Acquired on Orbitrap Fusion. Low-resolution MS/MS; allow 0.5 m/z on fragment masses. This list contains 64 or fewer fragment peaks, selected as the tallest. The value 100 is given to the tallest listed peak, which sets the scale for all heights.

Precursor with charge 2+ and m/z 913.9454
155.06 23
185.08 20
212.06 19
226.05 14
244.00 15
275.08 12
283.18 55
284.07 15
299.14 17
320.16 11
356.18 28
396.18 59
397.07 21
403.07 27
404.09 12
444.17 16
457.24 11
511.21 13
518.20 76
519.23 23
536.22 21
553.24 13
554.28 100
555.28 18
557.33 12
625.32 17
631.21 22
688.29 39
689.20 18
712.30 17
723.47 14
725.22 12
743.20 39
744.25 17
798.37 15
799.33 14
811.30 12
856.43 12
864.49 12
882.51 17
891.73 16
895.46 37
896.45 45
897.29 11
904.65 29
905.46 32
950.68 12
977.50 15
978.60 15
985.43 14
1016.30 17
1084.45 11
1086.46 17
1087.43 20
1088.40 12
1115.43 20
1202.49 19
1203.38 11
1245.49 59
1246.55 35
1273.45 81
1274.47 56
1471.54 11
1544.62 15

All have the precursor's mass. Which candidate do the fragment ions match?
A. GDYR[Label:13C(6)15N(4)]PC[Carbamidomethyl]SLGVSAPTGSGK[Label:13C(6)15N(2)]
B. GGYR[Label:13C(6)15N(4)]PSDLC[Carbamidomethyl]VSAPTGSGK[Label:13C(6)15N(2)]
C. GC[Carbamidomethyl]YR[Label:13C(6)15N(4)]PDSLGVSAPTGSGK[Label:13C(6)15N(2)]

GGYR[Label:13C(6)15N(4)]PSDLC[Carbamidomethyl]VSAPTGSGK[Label:13C(6)15N(2)], option B.

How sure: high
Assignments:
- 155.06: y1
- 212.06: y2
- 299.14: y3
- 356.18: y4
- 444.17: b4
- 457.24: y5
- 536.22: y6-H2O
- 554.28: y6
- 555.28: y6 M+1
- 625.32: y7
- 712.30: y8
- 725.22: b7-H2O
- 743.20: b7
- 744.25: b7 M+1
- 811.30: y9
- 856.43: b8
- 1016.30: b9
- 1084.45: y11
- 1115.43: b10
- 1202.49: b11
- 1203.38: b11 M+1
- 1273.45: b12
- 1274.47: b12 M+1
- 1471.54: b14